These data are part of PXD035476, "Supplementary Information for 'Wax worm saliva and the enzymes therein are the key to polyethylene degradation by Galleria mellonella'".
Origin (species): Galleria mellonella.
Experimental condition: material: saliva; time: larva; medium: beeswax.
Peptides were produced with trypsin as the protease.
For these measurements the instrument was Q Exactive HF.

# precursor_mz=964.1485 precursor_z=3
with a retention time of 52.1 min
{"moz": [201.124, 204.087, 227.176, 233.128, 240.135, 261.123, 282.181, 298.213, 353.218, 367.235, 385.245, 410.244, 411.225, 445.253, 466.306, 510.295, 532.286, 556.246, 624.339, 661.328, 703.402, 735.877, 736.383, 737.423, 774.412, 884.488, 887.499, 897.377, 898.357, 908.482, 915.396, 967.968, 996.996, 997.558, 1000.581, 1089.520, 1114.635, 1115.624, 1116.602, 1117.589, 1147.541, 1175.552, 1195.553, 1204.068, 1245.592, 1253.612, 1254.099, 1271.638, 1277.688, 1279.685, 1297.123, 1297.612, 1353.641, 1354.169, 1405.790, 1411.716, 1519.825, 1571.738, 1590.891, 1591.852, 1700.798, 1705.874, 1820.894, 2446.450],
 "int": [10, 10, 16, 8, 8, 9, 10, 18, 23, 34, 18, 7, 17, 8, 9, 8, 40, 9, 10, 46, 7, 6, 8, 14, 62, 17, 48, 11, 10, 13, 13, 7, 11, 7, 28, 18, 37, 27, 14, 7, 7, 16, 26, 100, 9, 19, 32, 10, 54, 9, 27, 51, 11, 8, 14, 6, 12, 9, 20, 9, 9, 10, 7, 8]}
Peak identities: {"445.253": "y4", "532.286": "y5", "661.328": "y6", "774.412": "y7", "887.499": "y8", "1000.581": "y9", "1114.635": "y10", "1277.688": "y11", "1405.790": "y12", "703.402": "y12(2+)", "1519.825": "y13", "1590.891": "y14", "1705.874": "y15", "1820.894": "y16", "967.968": "y17(2+)", "1089.520": "y19(2+)", "1175.552": "y21(2+)", "1204.068": "y22(2+)", "1253.612": "y23(2+)", "1297.123": "y24(2+)", "1353.641": "y25(2+)", "298.213": "b3", "385.245": "b4", "1195.553": "y22-17(2+)", "367.235": "b4-18", "466.306": "b5-18", "201.124": "LS internal", "227.176": "LL internal"}
Peptide candidates:
- ALLSVGGDAD(cam)NDDANKYNLLLESAQAR (prob. 0.55)
- ALLSVGGDADND(cam)DANKYNLLLESAQAR (prob. 0.10)
- ALLSVGGDADNDD(cam)ANKYNLLLESAQAR (prob. 0.05)